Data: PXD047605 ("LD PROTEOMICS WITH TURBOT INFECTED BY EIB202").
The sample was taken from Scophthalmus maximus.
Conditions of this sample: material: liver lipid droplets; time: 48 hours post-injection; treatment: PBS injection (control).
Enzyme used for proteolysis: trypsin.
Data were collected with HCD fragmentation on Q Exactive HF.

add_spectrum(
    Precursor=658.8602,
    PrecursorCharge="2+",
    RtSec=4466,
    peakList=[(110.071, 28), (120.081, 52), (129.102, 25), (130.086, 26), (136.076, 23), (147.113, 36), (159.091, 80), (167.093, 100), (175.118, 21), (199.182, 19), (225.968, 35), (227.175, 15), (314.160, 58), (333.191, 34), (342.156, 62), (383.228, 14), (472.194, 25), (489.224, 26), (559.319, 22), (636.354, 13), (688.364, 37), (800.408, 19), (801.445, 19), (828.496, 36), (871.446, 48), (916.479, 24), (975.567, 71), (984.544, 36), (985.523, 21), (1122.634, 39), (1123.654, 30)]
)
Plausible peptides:
1. H(cam)FFPTLALWK (confidence 0.55)
2. (cam)-HFFPTLALWK (confidence 0.35)
Neutral mass: 1315.706 Da
Fragment ions for the first candidate: 167.093 a1 | 159.091 immonium W | 975.567 y8 | 342.156 b2 | 314.160 a2 | 120.081 immonium F | 871.446 b7 | 1122.634 y9 | 147.113 y1 | 828.496 y7 | 333.191 y2 | 110.071 immonium H | 130.086 y1-NH3 | 489.224 b3 | 129.102 y1-H2O | 800.408 b6 | 383.228 internal PTLA